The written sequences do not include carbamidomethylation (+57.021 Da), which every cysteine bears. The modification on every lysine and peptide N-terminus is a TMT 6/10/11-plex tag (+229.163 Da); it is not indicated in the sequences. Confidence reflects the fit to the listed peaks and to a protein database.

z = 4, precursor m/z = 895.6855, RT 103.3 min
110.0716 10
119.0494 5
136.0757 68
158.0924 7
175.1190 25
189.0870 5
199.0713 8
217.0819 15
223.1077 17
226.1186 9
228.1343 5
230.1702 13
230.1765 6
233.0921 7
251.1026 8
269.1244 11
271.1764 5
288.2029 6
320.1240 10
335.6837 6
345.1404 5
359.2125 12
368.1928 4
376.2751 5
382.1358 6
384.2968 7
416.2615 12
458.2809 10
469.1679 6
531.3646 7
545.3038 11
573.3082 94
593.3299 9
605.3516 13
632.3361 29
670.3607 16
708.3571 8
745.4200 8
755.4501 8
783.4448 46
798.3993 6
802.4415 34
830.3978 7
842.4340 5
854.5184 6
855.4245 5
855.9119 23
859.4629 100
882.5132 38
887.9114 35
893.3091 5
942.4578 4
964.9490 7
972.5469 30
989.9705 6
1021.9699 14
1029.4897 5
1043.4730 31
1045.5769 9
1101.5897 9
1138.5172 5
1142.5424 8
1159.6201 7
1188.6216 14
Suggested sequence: EVDPLVYNM[Oxidation]SHEDPGNVSYSEIGGLSEQIR
Match probability: 99%
Other contenders: none in contention
PTMs: oxidation on M9
Molecular formula: C151[13C]4H240N39[15N]O55S
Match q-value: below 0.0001
Protein: 26S proteasome regulatory subunit 10B (PSMC6, P62333)
Position in protein: 114-143
Taxon: Homo sapiens
Measured neutral mass: 3578.713 Da
Residues the ladder does not order: M9-E12, P14-G15, V17-Y19
Fragment annotation: y8+ = 859.4629, b3+ = 573.3082, Imm-Y = 136.0757, b5+ = 783.4448, b6+ = 882.5132, b13++ = 887.9114, y7+ = 802.4415, y9+ = 972.5469, y5+ = 632.3361, y1+ = 175.1190, int SY-CO = 223.1077, b4+ = 670.3607, int SE = 217.0819, y11+ = 1188.6216, b16++ = 1021.9699, tag ion = 230.1702, y3+ = 416.2615, b1+ = 359.2125, int PGN = 269.1244, y4+ = 545.3038, b2+ = 458.2809, Imm-H = 110.0716, b7+ = 1045.5769, y10+ = 1101.5897, int SE-H2O = 199.0713, y6+ = 745.4200, a5+ = 755.4501, int SY = 251.1026, int SY-H2O = 233.0921, b12++ = 830.3978, b15++ = 964.9490, y1-NH3+ = 158.0924, b8+ = 1159.6201, int HED = 382.1358, a6+ = 854.5184, int SHED = 469.1679, y2+ = 288.2029, int SE-CO = 189.0870, int SEQ = 345.1404, int IGG = 228.1343, y2-NH3+ = 271.1764, y8-NH3+ = 842.4340, int PGNV = 368.1928

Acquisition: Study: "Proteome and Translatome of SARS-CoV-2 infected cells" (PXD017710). The sample was sourced from Homo sapiens. Sample details: run type: fraction series; material: cells; fraction: 3. Peptides were produced with trypsin as the protease. Instrument and fragmentation method: Q Exactive HF, HCD.